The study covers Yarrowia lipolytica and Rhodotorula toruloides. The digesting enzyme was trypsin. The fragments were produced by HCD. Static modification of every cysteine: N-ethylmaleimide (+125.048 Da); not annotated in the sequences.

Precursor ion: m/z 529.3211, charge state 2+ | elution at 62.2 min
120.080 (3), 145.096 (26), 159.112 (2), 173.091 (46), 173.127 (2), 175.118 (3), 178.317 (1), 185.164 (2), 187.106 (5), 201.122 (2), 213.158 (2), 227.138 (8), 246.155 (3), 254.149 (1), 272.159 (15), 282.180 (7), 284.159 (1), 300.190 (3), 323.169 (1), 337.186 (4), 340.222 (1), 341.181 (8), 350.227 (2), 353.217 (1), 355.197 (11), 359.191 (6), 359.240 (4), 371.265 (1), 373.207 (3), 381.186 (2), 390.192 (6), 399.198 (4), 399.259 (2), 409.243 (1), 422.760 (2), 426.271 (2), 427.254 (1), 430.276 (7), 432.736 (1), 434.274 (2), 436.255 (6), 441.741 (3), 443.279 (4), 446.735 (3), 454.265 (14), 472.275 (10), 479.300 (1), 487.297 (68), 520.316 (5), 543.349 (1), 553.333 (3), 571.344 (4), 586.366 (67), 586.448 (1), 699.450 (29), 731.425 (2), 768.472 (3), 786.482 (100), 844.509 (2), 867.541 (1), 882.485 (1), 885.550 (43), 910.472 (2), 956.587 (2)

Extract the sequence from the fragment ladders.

Neutral precursor mass: 1056.628 Da, from m/z 529.3211 at charge 2+.

Beginning at water plus a proton (19.018), read the y ions from the C-terminus:
y1 175.118: +156.100 = R
y2 246.155: +71.037 = A
y3 359.240: +113.085 = L/I
y4 430.276: +71.036 = A
y5 487.297: +57.021 = G
y6 586.366: +99.069 = V
y7 699.450: +113.084 = L/I
y8 786.482: +87.032 = S
y9 885.550: +99.068 = V
y10 956.587: +71.037 = A
Remainder from the last y ion to MH+: 101.05 = T

b ions read from the N-terminal end; the starting point is a proton (1.007):
b2 173.091: +172.084 = possibly A + T (order not shown)
b3 272.159: +99.068 = V
b4 359.191: +87.032 = S
b5 472.275: +113.084 = L/I
b6 571.344: +99.069 = V

With a calculated mass of 1056.629 Da, TAVSLVGALAR is the matched peptide. The steps do not tell L from I, so the letters chosen there are not shown by the ladders.

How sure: high, 99%
Peaks accounted for: 145.096 a_2 | 159.112 int VS-CO | 173.091 b_2 | 173.127 int SL-CO | 175.118 y_1 | 185.164 int LV-CO | 187.106 int VS | 201.122 int SL | 213.158 int LV | 246.155 y_2 | 254.149 b_3-H2O | 272.159 b_3 | 282.180 int VSL-H2O | 300.190 int VSL | 341.181 b_4-H2O | 350.227 y_7 2+ | 359.191 b_4 | 359.240 y_3 | 399.259 int VSLV | 430.276 y_4 | 434.274 y_9-H2O 2+ | 443.279 y_9 2+ | 454.265 b_5-H2O | 472.275 b_5 | 487.297 y_5 | 520.316 precursor-H2O 2+ | 543.349 a_6 | 553.333 b_6-H2O | 571.344 b_6 | 586.366 y_6 | 699.450 y_7 | 768.472 y_8-H2O | 786.482 y_8 | 867.541 y_9-H2O | 885.550 y_9 | 956.587 y_10